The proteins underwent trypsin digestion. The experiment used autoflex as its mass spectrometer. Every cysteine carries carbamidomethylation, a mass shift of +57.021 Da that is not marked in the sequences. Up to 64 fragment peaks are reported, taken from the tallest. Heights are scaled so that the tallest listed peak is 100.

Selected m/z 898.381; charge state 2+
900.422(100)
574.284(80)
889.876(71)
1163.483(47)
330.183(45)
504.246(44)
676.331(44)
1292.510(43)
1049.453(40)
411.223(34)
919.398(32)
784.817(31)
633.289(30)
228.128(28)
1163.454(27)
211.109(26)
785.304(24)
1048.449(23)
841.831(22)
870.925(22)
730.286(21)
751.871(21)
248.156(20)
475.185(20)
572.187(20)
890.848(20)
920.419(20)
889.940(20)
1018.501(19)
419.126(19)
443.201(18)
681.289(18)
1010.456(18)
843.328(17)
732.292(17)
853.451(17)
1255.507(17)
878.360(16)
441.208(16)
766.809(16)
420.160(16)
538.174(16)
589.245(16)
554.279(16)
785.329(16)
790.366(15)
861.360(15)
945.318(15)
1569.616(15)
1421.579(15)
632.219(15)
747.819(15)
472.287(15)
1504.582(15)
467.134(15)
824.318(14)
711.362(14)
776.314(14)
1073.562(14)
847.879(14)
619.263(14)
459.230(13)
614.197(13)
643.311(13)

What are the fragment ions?
211.11 (b2-NH3), 248.16 (y2), 411.22 (y3), 504.25 (b4), 574.28 (y4), 633.29 (b5), 776.31 (y12-NH3 2+), 784.82 (y12 2+), 790.37 (y6), 841.83 (y13 2+), 889.88 (prec-NH3 2+), 919.40 (y7), 1048.45 (y8), 1163.48 (y9), 1292.51 (y10), 1421.58 (y11)

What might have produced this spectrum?
LNFEEDEEDTYYTK
Match probability: 99%

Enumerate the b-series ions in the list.
b4 and b5.

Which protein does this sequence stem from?
Regulator of nonsense transcripts 1 (UPF1, Q92900), residues 103 to 116.

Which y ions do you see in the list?
y2, y3, y4, y6, y7, y8, y9, y10, y11, y12 and y13.